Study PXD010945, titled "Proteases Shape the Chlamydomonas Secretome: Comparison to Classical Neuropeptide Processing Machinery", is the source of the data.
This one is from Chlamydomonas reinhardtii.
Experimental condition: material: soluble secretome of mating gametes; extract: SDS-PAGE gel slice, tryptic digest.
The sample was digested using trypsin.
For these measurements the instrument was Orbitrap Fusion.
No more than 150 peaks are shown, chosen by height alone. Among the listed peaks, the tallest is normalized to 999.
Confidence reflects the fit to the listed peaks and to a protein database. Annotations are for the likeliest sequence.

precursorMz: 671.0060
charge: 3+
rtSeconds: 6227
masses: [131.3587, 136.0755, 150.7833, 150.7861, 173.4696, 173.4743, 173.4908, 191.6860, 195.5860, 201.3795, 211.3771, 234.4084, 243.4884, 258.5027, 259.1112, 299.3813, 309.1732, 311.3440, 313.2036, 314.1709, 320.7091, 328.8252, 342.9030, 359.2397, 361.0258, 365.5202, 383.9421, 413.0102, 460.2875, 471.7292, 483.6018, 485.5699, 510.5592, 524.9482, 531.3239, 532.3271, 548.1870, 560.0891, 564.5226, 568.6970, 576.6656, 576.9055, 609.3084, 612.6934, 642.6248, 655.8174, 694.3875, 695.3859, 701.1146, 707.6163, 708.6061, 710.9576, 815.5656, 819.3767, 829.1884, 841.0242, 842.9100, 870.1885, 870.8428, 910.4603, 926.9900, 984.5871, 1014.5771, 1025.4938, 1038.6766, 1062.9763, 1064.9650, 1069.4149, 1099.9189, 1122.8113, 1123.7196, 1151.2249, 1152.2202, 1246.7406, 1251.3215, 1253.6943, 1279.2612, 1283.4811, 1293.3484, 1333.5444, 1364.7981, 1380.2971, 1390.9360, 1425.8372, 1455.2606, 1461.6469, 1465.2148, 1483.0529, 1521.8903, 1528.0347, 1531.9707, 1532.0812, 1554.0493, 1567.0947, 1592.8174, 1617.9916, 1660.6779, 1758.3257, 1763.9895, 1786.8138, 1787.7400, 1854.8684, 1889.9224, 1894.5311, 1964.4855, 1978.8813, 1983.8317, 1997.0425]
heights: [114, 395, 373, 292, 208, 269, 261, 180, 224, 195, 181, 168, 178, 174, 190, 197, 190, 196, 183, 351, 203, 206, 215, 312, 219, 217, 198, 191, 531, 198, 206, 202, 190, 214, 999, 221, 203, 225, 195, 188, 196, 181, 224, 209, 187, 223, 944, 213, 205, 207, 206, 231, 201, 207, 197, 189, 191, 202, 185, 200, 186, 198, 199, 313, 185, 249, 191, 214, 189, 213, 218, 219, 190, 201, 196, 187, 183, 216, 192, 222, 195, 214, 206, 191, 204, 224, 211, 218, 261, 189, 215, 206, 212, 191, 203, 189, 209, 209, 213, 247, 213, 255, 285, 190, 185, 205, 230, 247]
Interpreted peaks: 136.0755 Imm-Y, 314.1709 b3+, 359.2397 y3+, 460.2875 y4+, 531.3239 y5+, 532.3271 y5+ isotope, 609.3084 y11-H2O++, 694.3875 y6+, 695.3859 y6+ isotope, 910.4603 y8+, 1025.4938 y9+
First choice: VDVLYEGPLDDTYATAIR (good, 90%)
PTMs: none; Elemental formula: C90H139N21O31; Precursor error: +0.8 ppm; Explained intensity: 19%; Bonds covered: 7 of 17; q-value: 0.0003; Protein match: Elongation factor Tu, chloroplastic (CHLRE_12g516200v5, A8JHX9); Protein positions: 353-370; Measured neutral mass: 2009.996 Da